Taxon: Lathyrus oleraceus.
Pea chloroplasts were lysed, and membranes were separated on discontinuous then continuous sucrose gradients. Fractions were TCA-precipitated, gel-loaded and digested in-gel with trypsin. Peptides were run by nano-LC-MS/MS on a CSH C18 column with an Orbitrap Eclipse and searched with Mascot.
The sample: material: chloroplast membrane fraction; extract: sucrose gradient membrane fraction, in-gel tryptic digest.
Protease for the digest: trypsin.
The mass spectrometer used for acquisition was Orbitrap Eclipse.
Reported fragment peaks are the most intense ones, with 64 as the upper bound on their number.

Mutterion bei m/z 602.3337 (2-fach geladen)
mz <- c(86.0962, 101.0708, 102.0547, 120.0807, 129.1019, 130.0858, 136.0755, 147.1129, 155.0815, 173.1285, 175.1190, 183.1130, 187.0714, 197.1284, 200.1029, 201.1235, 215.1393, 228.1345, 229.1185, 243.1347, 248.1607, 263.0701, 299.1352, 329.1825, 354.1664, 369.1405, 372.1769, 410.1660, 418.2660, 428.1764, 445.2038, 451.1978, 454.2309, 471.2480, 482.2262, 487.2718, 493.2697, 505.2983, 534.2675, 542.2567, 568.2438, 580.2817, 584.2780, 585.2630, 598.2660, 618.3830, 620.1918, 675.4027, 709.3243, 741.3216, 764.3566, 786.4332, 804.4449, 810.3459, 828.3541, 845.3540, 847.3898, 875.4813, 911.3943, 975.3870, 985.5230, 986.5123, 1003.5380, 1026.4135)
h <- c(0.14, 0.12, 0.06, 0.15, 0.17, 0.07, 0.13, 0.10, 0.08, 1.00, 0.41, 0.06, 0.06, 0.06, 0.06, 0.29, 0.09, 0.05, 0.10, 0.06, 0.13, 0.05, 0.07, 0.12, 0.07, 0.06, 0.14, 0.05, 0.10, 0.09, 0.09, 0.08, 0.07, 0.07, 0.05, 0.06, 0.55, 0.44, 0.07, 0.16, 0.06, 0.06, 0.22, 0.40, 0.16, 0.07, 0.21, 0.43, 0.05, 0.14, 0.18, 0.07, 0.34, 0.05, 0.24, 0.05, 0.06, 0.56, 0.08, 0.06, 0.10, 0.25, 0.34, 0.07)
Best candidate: TVQAEGISGLTK, firm
Modified residues: none | Calculated mass: 1202.6507 Da | Precursor error: +1.8 ppm | Matched intensity: 58% | Source protein: Protein RETICULATA-RELATED 6 (KIW84_053833, A0A9D5AHH4) | Location: 273-284 | Species: Pisum sativum | Residues the ladder does not order: T1-V2, G9-L10
Matched peaks:
Imm-L/I 86.0962
Imm-Q 101.0708
Imm-E 102.0547
y1-18 129.1019
y1-17 130.0858
y1 147.1129
a2 173.1285
b2-18 183.1130
int(EG) 187.0714
int(LT-18) 197.1284
int(QA) 200.1029
b2 201.1235
int(LT) 215.1393
int(VQ) 228.1345
y2 248.1607
b3 329.1825
y4 418.2660
y10-18^2 493.2697
y5 505.2983
y6 618.3830
y7 675.4027
y8-18 786.4332
y8 804.4449
y9 875.4813
y10-18 985.5230
y10-17 986.5123
y10 1003.5380